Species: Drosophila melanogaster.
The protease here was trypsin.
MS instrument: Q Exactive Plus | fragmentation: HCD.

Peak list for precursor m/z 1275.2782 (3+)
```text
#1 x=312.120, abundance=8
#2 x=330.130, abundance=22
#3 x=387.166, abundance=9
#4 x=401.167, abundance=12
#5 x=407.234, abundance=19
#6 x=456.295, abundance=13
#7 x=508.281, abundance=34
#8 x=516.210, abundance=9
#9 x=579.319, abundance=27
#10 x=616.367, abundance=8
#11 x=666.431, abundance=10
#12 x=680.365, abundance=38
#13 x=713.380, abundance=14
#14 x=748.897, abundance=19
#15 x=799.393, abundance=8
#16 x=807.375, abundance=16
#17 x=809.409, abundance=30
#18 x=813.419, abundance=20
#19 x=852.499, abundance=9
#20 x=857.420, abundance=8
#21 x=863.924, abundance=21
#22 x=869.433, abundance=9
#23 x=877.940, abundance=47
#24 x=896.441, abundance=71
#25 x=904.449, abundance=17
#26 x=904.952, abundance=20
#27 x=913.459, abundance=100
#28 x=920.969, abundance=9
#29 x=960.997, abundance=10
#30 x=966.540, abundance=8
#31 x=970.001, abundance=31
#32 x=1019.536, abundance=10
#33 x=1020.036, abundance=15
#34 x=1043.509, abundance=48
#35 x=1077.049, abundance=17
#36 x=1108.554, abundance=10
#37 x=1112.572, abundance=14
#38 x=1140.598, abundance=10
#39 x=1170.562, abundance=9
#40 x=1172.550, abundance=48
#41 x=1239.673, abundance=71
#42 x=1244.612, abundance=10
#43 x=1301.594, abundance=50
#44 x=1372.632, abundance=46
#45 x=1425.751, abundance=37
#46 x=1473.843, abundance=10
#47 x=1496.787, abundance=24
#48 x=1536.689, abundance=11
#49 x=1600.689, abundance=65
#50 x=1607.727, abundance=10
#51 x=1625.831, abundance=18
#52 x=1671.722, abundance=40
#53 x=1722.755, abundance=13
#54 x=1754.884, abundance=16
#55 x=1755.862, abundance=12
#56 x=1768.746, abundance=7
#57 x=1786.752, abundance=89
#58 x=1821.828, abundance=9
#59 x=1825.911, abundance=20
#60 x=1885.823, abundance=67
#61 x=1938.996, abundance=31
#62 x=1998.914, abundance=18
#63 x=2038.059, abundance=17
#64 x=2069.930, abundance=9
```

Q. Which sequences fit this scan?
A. LVSRPLGENSSVWAEEAIVDAC(+125.05)AEEFSETATM(+15.99)LK 99%

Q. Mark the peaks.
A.
407.234 → y3
508.281 → y4
579.319 → y5
680.365 → y6
809.409 → y7
896.441 → y8
1043.509 → y9
1172.550 → y10
1301.594 → y11
1372.632 → y12
1600.689 → y13
1671.722 → y14
1786.752 → y15
1885.823 → y16
1998.914 → y17
2069.930 → y18
456.295 → b4
666.431 → b6
852.499 → b8
966.540 → b9
1140.598 → b11
1239.673 → b12
1425.751 → b13
713.380 → b13++
1496.787 → b14
748.897 → b14++
1625.831 → b15
813.419 → b15++
1754.884 → b16
877.940 → b16++
1825.911 → b17
913.459 → b17++
1938.996 → b18
970.001 → b18++
2038.059 → b19
1019.536 → b19++
1077.049 → b20++
1112.572 → b21++
616.367 → y6-CH4SO
1108.554 → y10-CH4SO
1536.689 → y13-CH4SO
1607.727 → y14-CH4SO
1722.755 → y15-CH4SO
1768.746 → y15-H2O
1821.828 → y16-CH4SO
869.433 → b16-NH3++
904.449 → b17-H2O++
904.952 → b17-NH3++
960.997 → b18-H2O++
312.120 → internal-AEE-H2O
330.130 → internal-AEE
387.166 → internal-WAE
401.167 → internal-AEEA
516.210 → internal-WAEE
1020.036 → b19++ isotope

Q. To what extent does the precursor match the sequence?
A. Calculated m/z: 1275.2729; error: +4.2 ppm.